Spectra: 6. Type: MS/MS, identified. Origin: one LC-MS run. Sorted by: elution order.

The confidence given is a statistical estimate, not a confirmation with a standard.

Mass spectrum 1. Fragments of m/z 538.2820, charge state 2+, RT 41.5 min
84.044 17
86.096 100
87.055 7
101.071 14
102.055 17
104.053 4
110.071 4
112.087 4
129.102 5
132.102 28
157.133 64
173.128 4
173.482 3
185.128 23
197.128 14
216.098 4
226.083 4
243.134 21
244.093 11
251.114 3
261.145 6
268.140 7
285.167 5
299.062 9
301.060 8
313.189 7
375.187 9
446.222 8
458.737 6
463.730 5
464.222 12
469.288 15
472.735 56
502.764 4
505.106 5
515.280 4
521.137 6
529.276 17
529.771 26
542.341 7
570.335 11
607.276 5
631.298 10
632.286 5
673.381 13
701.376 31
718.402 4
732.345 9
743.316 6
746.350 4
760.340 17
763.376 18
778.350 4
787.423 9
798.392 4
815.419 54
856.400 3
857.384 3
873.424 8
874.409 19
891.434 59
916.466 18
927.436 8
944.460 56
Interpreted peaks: 84.044 Imm-E-H2O, 86.096 Imm-L/I, 87.055 Imm-N, 101.071 Imm-Q, 102.055 Imm-E, 104.053 Imm-M, 112.087 Imm-R-NH3, 132.102 y1, 157.133 a2, 185.128 b2, 216.098 internal-NE-CO, 226.083 internal-NE-H2O, 243.134 y2-H2O, 244.093 internal-NE, 261.145 y2, 285.167 internal-QR, 313.189 b3, 375.187 y3, 446.222 y7++, 463.730 b8-H2O++, 464.222 b8-NH3++, 469.288 b4, 472.735 b8++, 502.764 y8++, 529.276 precursor-H2O++, 529.771 precursor-NH3++, 542.341 a5, 570.335 b5, 607.276 y5, 673.381 a6, 701.376 b6, 746.350 y6-NH3, 763.376 y6, 787.423 a7, 798.392 b7-NH3, 815.419 b7, 873.424 y7-H2O, 874.409 y7-NH3, 891.434 y7, 916.466 a8, 927.436 b8-NH3, 944.460 b8
Interpretation: ALQRTMNEI
Confidence: near certain
Mods: none | Explained intensity: 85% | From protein: Clustered mitochondria protein homolog (CLUH, O75153)

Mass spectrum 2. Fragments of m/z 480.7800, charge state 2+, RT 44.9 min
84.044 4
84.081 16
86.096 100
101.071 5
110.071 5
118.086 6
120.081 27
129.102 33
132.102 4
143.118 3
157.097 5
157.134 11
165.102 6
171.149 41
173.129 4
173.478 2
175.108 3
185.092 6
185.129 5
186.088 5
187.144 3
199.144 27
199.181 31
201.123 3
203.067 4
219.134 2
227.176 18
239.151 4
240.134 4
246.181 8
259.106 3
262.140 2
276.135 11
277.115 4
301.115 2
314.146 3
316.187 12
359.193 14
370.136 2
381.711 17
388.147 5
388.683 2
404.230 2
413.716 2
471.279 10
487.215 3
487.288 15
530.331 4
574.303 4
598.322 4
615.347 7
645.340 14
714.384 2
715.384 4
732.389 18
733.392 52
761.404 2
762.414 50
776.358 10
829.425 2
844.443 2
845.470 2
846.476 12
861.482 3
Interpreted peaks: 84.044 Imm-Q-NH3, 84.081 Imm-K-NH3, 101.071 Imm-Q, 118.086 y1, 120.081 Imm-F, 157.097 y2-H2O, 171.149 a2, 175.108 y2, 199.144 b2, 262.140 y3, 359.193 y4, 381.711 y7++, 404.230 internal-FQK, 487.288 y5, 598.322 y6-NH3, 615.347 y6, 762.414 y7, 861.482 y8
Interpretation: VVFQKPSGV
Confidence: near certain
Mods: none | Explained intensity: 36% | From protein: Ribosomal RNA-processing protein 7 homolog A (RRP7A, Q9Y3A4)

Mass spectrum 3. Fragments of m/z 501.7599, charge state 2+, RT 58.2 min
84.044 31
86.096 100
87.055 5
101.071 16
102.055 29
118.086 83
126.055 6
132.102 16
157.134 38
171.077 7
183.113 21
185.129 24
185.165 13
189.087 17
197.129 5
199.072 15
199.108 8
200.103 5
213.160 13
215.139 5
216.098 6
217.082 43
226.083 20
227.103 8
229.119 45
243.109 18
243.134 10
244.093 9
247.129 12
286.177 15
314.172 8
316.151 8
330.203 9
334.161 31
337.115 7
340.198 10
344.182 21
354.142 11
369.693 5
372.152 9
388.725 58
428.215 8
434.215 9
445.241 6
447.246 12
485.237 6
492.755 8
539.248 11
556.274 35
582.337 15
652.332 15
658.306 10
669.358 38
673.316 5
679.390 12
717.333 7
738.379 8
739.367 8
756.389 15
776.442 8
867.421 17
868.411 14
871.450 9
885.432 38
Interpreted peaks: 84.044 Imm-E-H2O, 86.096 Imm-L/I, 87.055 Imm-N, 101.071 Imm-Q, 102.055 Imm-E, 118.086 y1, 157.134 a2, 185.129 b2, 189.087 internal-SE-CO, 199.072 internal-SE-H2O, 215.139 internal-LE-CO, 216.098 internal-EN-CO, 217.082 internal-SE, 226.083 internal-EN-H2O, 229.119 y2-H2O, 243.109 internal-NQ, 243.134 internal-LE, 244.093 internal-EN, 247.129 y2, 286.177 a3, 314.172 b3, 316.151 y3-H2O, 334.161 y3, 354.142 internal-ENQ-H2O, 372.152 internal-ENQ, 428.215 b4, 447.246 y4, 485.237 internal-LENQ, 492.755 precursor-H2O++, 539.248 b5-NH3, 556.274 b5, 652.332 b6-NH3, 669.358 b6, 738.379 b7-H2O, 739.367 b7-NH3, 756.389 b7, 867.421 b8-H2O, 868.411 b8-NH3, 885.432 b8
Interpretation: ALENQISEV
Confidence: near certain
Mods: none | Explained intensity: 74% | From protein: GRIP and coiled-coil domain-containing protein 1 (GCC1, Q96CN9)

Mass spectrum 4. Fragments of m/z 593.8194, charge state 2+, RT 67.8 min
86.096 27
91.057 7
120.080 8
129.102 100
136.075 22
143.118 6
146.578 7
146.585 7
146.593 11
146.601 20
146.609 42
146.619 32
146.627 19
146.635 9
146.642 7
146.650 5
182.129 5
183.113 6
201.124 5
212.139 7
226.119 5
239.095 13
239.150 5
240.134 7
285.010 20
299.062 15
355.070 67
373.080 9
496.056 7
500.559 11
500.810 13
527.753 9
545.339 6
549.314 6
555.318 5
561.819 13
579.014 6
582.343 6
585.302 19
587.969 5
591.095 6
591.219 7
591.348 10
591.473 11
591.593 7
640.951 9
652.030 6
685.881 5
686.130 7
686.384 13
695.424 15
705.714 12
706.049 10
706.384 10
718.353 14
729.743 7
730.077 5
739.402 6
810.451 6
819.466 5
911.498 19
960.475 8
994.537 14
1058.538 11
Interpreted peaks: 86.096 Imm-L/I, 120.080 Imm-F, 212.139 b2-CH4SO, 561.819 precursor-CH4SO++, 582.343 y4, 585.302 precursor-NH3++, 695.424 y5, 810.451 y6, 911.498 y7, 994.537 y8-CH4SO, 1058.538 y8
Interpretation: KM[Oxidation]TDLFIRF
Confidence: very likely
Mods: oxidation on M2 | Explained intensity: 18% | From protein: Zinc finger SWIM domain-containing protein 3 (ZSWIM3, Q96MP5)

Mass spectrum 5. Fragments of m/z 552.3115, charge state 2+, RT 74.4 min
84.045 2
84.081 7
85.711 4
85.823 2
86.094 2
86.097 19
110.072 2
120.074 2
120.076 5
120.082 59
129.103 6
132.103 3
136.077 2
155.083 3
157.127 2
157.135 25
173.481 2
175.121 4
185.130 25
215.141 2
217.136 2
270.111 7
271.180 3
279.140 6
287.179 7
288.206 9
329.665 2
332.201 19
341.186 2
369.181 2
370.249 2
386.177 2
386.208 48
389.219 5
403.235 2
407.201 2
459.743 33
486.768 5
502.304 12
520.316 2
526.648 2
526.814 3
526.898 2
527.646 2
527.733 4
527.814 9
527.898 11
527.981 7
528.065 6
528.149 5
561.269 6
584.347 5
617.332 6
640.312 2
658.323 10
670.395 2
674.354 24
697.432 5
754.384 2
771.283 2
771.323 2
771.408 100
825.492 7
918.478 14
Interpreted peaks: 84.045 Imm-Q-NH3, 84.081 Imm-K-NH3, 86.097 Imm-L/I, 132.103 y1, 215.141 y2-CH4SO, 279.140 y2, 370.249 b3, 407.201 y3, 486.768 b8++, 520.316 precursor-CH4SO++, 584.347 b5, 697.432 b6, 825.492 b7
Interpretation: KIQDVLQM[Oxidation]L
Confidence: very likely
Mods: oxidation on M8 | Explained intensity: 11% | From protein: Exocyst complex component 4 (EXOC4, Q96A65)
Further peaks fit a co-eluting peptide: ALFPGDVDRL, charge 2, m/z 551.80; its peaks: 185.130 b2, 288.206 y2, 332.201 b3, 403.235 y3, 502.304 y4, 617.332 y5, 674.354 y6, 771.408 y7, 918.478 y8

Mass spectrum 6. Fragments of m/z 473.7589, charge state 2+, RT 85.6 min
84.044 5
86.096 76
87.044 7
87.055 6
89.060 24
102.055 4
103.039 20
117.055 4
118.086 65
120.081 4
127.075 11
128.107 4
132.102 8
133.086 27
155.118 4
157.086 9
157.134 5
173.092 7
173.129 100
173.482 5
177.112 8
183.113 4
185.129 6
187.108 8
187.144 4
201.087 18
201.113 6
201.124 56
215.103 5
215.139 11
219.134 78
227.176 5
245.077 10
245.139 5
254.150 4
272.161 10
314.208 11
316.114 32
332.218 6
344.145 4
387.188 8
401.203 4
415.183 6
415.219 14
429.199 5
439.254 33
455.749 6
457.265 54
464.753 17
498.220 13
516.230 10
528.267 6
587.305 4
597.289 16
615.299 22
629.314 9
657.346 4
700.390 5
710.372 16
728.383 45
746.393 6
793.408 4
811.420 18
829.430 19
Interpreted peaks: 84.044 Imm-E-H2O, 86.096 Imm-L/I, 102.055 Imm-E, 118.086 y1, 157.134 internal-LA-CO, 173.092 internal-AE-CO, 173.129 a2, 183.113 b2-H2O, 185.129 internal-LA, 187.108 internal-DV-CO, 187.144 internal-LT-CO, 201.087 internal-AE, 201.124 b2, 215.103 internal-DV, 215.139 internal-LT, 219.134 y2, 245.077 internal-ED, 254.150 b3-H2O, 272.161 b3, 314.208 y3-H2O, 316.114 internal-AED, 332.218 y3, 344.145 internal-EDV, 401.203 b4, 415.183 internal-AEDV, 429.199 internal-LAED, 464.753 precursor-H2O++, 498.220 b5-H2O, 516.230 b5, 587.305 a6, 597.289 b6-H2O, 615.299 b6, 657.346 y6-H2O, 700.390 a7, 710.372 b7-H2O, 728.383 b7, 746.393 y7, 811.420 b8-H2O, 829.430 b8
Interpretation: SLAEDVLTV
Confidence: near certain
Mods: none | Explained intensity: 72% | From protein: Alpha-1-syntrophin (SNTA1, Q13424)

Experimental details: The sample originates from Homo sapiens. Sample preparation did not include digestion with a protease. Fragmentation: HCD; instrument: Orbitrap Fusion.